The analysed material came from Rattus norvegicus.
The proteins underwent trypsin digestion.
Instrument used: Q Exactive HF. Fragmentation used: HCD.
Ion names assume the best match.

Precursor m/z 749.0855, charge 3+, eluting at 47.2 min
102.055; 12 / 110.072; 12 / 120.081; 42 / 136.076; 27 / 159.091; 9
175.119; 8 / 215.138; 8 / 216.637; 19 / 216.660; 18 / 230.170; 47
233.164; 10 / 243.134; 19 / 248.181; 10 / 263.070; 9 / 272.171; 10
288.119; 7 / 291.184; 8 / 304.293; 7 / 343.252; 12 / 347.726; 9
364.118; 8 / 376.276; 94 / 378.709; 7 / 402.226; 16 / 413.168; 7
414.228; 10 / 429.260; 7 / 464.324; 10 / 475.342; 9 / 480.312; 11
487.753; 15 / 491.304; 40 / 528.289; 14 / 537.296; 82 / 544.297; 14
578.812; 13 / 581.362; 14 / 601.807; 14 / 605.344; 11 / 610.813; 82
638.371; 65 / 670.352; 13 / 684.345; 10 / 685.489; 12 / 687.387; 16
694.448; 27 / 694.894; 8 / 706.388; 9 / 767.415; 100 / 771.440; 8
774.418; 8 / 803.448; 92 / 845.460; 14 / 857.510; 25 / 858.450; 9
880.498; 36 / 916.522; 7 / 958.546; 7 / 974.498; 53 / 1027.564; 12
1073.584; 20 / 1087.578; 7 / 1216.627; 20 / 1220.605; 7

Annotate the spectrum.
102.055 Imm-E, 230.170 whole tag, 288.119 int(SAE), 376.276 y1, 402.226 y5++, 491.304 y2, 605.344 y3, 670.352 b4-NH3, 687.387 b4, 706.388 y4, 774.418 b5, 803.448 y5, 845.460 b6, 916.522 y6, 974.498 b7, 1087.578 b8, 1216.627 b9

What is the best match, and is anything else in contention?
(+229.16)-ESQISAEIELLPTNDK(+229.16) (confidence 99%)

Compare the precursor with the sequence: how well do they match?
The calculated m/z equals 749.0824; accordingly, the error equals +4.1 ppm.